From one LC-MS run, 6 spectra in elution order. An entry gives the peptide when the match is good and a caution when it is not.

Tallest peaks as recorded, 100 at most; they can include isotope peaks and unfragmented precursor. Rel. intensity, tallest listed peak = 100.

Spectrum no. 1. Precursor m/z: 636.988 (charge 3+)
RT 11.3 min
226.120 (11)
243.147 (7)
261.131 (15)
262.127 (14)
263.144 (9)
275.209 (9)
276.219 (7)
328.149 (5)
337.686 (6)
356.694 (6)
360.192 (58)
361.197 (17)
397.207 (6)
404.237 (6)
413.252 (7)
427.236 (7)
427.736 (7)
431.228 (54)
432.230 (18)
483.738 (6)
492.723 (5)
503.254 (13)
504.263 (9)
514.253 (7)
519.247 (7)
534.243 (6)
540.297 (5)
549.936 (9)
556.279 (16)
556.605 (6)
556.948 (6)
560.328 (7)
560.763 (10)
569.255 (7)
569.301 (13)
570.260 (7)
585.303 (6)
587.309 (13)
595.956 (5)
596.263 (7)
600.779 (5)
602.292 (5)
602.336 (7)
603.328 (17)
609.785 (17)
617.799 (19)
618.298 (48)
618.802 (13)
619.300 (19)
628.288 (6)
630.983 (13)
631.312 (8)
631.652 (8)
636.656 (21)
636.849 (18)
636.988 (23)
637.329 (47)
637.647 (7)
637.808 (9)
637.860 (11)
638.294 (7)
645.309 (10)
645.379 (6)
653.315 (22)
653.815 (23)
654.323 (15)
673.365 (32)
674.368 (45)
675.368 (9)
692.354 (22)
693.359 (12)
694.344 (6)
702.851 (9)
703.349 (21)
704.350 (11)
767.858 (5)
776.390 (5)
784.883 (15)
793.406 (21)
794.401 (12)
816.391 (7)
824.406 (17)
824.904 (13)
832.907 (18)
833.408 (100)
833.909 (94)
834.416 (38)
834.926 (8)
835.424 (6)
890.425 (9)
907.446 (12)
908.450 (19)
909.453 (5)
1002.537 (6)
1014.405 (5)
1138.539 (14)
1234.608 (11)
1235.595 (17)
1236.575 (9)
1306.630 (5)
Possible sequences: unknown

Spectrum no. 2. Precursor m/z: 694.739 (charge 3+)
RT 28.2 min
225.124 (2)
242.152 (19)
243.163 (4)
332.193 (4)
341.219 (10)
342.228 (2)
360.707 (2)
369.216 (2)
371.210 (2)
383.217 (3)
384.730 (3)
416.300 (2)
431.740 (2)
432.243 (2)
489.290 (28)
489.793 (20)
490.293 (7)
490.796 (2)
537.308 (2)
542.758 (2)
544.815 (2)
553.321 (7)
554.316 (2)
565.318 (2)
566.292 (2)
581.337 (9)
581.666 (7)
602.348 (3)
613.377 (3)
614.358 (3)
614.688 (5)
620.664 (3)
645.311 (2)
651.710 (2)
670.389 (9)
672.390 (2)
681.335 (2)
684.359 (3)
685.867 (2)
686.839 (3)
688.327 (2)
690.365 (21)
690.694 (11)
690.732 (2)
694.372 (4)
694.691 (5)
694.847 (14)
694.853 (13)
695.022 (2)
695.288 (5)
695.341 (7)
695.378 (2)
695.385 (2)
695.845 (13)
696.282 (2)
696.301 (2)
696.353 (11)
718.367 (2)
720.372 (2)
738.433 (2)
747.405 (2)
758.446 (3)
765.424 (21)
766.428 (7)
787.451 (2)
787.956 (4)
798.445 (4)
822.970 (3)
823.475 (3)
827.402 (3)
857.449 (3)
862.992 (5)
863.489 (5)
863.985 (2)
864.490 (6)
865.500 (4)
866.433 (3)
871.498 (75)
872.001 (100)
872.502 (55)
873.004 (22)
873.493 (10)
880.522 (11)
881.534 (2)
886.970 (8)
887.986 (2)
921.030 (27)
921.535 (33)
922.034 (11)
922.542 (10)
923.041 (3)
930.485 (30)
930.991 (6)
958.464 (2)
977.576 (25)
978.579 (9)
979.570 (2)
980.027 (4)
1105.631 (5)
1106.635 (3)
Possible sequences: unidentified

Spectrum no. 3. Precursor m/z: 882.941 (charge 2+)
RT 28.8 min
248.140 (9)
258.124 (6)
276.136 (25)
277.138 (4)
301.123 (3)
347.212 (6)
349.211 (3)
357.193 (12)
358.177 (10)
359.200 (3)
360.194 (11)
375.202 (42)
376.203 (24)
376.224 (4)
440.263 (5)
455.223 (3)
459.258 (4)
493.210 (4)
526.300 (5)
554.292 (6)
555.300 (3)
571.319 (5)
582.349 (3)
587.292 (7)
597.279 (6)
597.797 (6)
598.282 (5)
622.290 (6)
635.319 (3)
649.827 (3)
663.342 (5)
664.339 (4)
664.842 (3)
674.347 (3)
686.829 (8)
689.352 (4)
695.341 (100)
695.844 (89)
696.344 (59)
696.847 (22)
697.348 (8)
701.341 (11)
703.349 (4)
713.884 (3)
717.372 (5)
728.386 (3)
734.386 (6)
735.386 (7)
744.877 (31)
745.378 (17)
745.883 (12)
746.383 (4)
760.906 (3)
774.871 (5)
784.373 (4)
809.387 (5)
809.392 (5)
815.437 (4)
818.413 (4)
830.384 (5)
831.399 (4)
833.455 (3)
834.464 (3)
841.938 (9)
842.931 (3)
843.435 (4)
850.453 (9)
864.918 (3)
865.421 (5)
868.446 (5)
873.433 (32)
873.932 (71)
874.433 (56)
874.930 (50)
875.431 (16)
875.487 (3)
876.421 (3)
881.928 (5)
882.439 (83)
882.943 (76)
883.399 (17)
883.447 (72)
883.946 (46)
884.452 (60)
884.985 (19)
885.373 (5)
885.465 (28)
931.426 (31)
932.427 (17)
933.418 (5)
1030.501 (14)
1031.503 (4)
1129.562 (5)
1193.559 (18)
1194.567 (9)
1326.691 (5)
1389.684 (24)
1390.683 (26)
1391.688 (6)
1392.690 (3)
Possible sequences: no peptide assigned
Seems to contain ions of: QFVPVYVTENM(+15.99)VGHK/2 at m/z 882.44, with 276.14 b2; 375.20 b3; 440.26 y4; 701.34 y6; 734.39 b6; 830.38 y7; 833.46 b7; 931.43 y8; 1030.50 y9; 1193.56 y10; 1389.68 y12

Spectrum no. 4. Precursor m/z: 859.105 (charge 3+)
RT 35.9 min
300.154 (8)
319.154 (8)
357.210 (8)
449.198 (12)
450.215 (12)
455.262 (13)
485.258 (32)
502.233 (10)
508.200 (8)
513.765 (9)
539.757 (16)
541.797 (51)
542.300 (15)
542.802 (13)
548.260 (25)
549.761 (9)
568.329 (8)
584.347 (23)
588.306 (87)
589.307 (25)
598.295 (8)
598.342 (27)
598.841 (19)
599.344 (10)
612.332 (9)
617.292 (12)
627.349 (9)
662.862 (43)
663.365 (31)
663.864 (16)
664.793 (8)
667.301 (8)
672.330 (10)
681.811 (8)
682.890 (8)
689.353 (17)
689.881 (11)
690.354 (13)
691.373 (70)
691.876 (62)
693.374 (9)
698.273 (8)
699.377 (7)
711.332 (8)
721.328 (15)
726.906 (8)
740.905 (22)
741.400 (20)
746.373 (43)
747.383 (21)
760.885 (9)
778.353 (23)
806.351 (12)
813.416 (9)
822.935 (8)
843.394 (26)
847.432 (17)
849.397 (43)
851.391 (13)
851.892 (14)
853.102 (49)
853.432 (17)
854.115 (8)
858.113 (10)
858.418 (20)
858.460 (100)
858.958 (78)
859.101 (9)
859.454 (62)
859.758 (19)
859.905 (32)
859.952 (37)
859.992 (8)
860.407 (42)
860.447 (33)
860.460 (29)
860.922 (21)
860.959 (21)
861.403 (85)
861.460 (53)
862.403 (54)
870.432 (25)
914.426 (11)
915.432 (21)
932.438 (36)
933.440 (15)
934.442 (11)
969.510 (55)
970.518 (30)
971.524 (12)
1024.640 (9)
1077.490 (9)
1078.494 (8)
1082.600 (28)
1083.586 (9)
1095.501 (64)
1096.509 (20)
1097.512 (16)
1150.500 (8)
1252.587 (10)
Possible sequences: no reliable match
Seems to contain ions of: RNTLVNGGGVILEGVYADGTPNTTR/3 at m/z 858.77, with 588.31 y5; 689.35 y6; 861.40 y8; 932.44 y9; 1095.50 y10

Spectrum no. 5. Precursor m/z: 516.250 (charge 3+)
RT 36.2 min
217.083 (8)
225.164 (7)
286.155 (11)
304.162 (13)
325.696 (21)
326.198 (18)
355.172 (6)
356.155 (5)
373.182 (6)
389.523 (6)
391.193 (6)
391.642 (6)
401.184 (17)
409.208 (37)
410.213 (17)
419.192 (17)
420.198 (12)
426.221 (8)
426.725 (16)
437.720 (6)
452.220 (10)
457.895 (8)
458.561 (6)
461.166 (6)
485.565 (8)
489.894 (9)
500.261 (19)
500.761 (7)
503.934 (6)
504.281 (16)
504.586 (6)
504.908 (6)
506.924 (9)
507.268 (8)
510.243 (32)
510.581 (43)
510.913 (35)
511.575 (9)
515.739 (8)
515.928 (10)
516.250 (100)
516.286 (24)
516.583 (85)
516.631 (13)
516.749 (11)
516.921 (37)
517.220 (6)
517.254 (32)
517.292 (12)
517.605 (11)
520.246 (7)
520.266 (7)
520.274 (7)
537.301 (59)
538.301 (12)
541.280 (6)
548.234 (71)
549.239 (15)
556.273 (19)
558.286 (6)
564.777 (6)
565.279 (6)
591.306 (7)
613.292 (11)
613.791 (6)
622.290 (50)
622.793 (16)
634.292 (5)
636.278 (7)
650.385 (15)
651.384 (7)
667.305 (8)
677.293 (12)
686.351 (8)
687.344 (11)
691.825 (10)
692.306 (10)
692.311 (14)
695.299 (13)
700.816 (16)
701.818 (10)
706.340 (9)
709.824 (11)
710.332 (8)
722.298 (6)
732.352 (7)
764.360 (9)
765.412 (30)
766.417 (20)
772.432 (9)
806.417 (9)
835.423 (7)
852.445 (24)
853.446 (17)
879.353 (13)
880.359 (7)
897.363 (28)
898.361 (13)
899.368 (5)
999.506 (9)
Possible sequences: no reliable match

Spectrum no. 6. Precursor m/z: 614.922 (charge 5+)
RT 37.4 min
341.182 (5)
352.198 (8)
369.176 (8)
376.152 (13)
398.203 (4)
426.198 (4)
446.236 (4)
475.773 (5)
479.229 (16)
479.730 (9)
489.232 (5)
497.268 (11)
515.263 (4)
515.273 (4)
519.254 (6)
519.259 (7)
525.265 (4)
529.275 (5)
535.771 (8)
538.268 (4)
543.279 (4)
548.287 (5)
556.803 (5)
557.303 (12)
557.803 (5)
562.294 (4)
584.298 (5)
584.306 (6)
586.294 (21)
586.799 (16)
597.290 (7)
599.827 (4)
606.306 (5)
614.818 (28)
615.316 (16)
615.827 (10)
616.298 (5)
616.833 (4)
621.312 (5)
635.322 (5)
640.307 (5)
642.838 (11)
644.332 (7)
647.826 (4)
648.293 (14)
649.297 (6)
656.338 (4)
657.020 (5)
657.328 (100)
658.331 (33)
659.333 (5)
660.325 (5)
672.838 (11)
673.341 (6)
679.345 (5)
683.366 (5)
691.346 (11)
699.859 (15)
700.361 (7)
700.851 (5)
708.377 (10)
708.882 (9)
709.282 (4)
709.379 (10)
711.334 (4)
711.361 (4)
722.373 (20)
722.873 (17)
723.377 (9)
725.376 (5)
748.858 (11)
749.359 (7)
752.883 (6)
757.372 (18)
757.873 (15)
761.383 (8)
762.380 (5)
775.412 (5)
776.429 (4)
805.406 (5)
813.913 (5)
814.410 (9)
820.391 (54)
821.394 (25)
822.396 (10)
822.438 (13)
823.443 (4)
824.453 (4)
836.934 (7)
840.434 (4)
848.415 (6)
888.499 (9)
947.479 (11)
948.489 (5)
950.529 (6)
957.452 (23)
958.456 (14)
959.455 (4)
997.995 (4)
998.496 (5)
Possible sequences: no reliable match

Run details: Origin (species): Flavobacterium sp. F52. Whole-cell proteomics of Flavobacterium strains grown on xyloglucan versus glucose as sole carbon source to identify the machinery for xyloglucan utilisation. Triplicate cultures were compared by label-free quantification, revealing an induced polysaccharide utilisation locus (XyGUL). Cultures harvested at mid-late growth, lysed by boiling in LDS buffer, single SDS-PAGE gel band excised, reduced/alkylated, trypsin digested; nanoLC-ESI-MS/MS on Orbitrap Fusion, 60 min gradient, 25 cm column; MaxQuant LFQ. Experimental condition: strain: DSM2064 (UW101); material: whole cells; medium: minimal A medium with glucose. Cleaved with trypsin. Note that the instrument was Orbitrap Fusion.